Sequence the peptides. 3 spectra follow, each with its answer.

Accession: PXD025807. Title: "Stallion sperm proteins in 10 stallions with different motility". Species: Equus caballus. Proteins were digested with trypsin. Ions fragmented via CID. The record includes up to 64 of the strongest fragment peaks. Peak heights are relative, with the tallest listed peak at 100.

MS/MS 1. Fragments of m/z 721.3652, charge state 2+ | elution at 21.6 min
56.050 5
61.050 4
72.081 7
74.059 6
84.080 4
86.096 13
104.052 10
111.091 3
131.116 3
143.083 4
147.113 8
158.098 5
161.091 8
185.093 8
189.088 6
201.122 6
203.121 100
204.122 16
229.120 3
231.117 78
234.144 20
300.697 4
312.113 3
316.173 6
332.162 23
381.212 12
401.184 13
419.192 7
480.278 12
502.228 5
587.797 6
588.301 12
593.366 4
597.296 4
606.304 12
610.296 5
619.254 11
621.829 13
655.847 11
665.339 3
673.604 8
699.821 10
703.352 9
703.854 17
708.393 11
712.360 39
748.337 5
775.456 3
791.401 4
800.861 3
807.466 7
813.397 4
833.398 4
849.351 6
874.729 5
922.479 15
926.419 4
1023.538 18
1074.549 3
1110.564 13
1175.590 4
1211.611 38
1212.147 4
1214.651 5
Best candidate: MVTSTDVDIVFSK
Reliability: 99%
Modified residues: none
Precursor neutral mass: 1440.716 Da
What each peak is:
56.050 5 none
61.050 4 none
72.081 7 imm V
74.059 6 imm T
84.080 4 imm K-NH3
86.096 13 imm L/I
104.052 10 imm M
111.091 3 none
131.116 3 none
143.083 4 none
147.113 8 y1
158.098 5 none
161.091 8 internal TS-CO
185.093 8 none
189.088 6 internal TS
201.122 6 internal VT
203.121 100 a2
204.122 16 a2 M+1
229.120 3 internal DI
231.117 78 b2
234.144 20 y2
300.697 4 none
312.113 3 none
316.173 6 none
332.162 23 b3
381.212 12 y3
401.184 13 b4-H2O
419.192 7 b4
480.278 12 y4
502.228 5 b5-H2O
587.797 6 none
588.301 12 none
593.366 4 y5
597.296 4 y11-H2O++
606.304 12 y11++
610.296 5 none
619.254 11 none
621.829 13 none
655.847 11 y12++
665.339 3 none
673.604 8 none
699.821 10 none
703.352 9 none
703.854 17 none
708.393 11 y6
712.360 39 p-H2O++
748.337 5 none
775.456 3 none
791.401 4 none
800.861 3 none
807.466 7 y7
813.397 4 none
833.398 4 none
849.351 6 b8
874.729 5 none
922.479 15 y8
926.419 4 none
1023.538 18 y9
1074.549 3 none
1110.564 13 y10
1175.590 4 none
1211.611 38 y11
1212.147 4 none
1214.651 5 none

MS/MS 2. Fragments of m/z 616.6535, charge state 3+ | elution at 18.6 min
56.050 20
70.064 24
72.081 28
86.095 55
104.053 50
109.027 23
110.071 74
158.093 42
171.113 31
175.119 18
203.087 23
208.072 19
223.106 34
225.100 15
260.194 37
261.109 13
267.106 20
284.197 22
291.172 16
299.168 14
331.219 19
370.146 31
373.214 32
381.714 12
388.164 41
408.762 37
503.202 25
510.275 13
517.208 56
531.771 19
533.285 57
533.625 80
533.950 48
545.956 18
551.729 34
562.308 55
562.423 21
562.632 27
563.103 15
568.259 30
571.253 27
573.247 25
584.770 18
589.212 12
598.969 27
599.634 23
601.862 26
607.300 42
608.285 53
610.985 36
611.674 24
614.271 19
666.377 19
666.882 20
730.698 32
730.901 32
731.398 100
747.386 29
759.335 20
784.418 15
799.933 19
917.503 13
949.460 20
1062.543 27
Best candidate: YSHEEIAMATVTALRR
Reliability: 90%
Modified residues: none
Precursor neutral mass: 1846.939 Da
What each peak is:
56.050 20 none
70.064 24 none
72.081 28 imm V
86.095 55 imm L/I
104.053 50 imm M
109.027 23 none
110.071 74 imm H
158.093 42 y1-NH3
171.113 31 none
175.119 18 y1
203.087 23 none
208.072 19 none
223.106 34 a2
225.100 15 none
260.194 37 none
261.109 13 none
267.106 20 none
284.197 22 none
291.172 16 none
299.168 14 none
331.219 19 y2
370.146 31 b3-H2O
373.214 32 none
381.714 12 none
388.164 41 b3
408.762 37 y7++
503.202 25 none
510.275 13 none
517.208 56 b4
531.771 19 none
533.285 57 none
533.625 80 none
533.950 48 none
545.956 18 none
551.729 34 none
562.308 55 none
562.423 21 none
562.632 27 none
563.103 15 none
568.259 30 none
571.253 27 none
573.247 25 none
584.770 18 none
589.212 12 none
598.969 27 none
599.634 23 none
601.862 26 y11++
607.300 42 none
608.285 53 none
610.985 36 p-NH3+++
611.674 24 none
614.271 19 none
666.377 19 y12++
666.882 20 y12++ M+1
730.698 32 none
730.901 32 y13++
731.398 100 none
747.386 29 none
759.335 20 b6
784.418 15 none
799.933 19 none
917.503 13 none
949.460 20 none
1062.543 27 none

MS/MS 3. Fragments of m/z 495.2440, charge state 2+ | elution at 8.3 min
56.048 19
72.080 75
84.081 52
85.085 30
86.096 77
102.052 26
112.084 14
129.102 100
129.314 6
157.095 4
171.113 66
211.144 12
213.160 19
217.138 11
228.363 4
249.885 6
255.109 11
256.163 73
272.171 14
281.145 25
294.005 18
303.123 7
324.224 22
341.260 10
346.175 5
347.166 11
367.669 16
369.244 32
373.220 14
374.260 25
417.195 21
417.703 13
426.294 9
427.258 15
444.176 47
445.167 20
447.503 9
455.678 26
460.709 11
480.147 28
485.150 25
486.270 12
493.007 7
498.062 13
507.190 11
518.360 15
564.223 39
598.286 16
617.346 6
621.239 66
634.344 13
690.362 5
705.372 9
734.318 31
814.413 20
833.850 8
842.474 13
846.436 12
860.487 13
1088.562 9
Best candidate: GVVLGGC(cam)GDR
Reliability: 99%
Modified residues: carbamidomethylation on C7
Precursor neutral mass: 988.473 Da
What each peak is:
56.048 19 none
72.080 75 imm V
84.081 52 none
85.085 30 none
86.096 77 imm L/I
102.052 26 none
112.084 14 imm R-NH3
129.102 100 a2
129.314 6 none
157.095 4 b2
171.113 66 internal LG
211.144 12 none
213.160 19 none
217.138 11 none
228.363 4 none
249.885 6 none
255.109 11 none
256.163 73 b3
272.171 14 none
281.145 25 none
294.005 18 none
303.123 7 none
324.224 22 none
341.260 10 none
346.175 5 none
347.166 11 y3
367.669 16 y7++
369.244 32 b4
373.220 14 none
374.260 25 none
417.195 21 y8++
417.703 13 none
426.294 9 none
427.258 15 none
444.176 47 none
445.167 20 none
447.503 9 none
455.678 26 none
460.709 11 none
480.147 28 none
485.150 25 none
486.270 12 none
493.007 7 none
498.062 13 none
507.190 11 y4
518.360 15 none
564.223 39 y5
598.286 16 none
617.346 6 none
621.239 66 y6
634.344 13 none
690.362 5 none
705.372 9 none
734.318 31 y7
814.413 20 none
833.850 8 none
842.474 13 none
846.436 12 none
860.487 13 none
1088.562 9 none